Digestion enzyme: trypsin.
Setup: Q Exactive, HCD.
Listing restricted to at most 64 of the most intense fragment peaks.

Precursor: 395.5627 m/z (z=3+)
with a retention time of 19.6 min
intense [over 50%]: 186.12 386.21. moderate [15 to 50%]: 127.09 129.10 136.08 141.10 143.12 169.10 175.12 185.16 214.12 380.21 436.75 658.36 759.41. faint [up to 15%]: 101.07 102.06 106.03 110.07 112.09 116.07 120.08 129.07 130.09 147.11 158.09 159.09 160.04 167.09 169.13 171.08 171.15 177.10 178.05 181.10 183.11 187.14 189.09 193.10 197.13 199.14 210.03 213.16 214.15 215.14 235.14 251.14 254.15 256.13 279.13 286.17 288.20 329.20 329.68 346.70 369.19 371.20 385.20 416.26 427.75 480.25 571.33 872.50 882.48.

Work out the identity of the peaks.
| m/z | ion |
|---|---|
| 186.12 | a2 |
| 386.21 | y3 |
| 759.41 | y6 |
| 185.16 | internal-VL-28 |
| 175.12 | y1 |
| 380.21 | y6^2 |
| 658.36 | y5 |
| 436.75 | y7^2 |
| 214.12 | b2 |
| 213.16 | internal-VL |
| 329.68 | y5^2 |
| 171.15 | internal-VV-28 |
| 187.14 | internal-LT-28 |
| 571.33 | y4 |
| 215.14 | internal-LT |
| 197.13 | internal-LT-18 |
| 199.14 | internal-VV |
| 369.19 | y3-17 |
| 872.50 | y7 |
| 171.08 | internal-TS-18 |
| 427.75 | y7-18^2 |
| 112.09 | imm. R-17 |
| 286.17 | y4^2 |
| 158.09 | y1-17 |
| 189.09 | internal-TS |
| 371.20 | y6-18^2 |

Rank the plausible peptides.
{"NVVLTSK(+57.02)PNR": "90%"}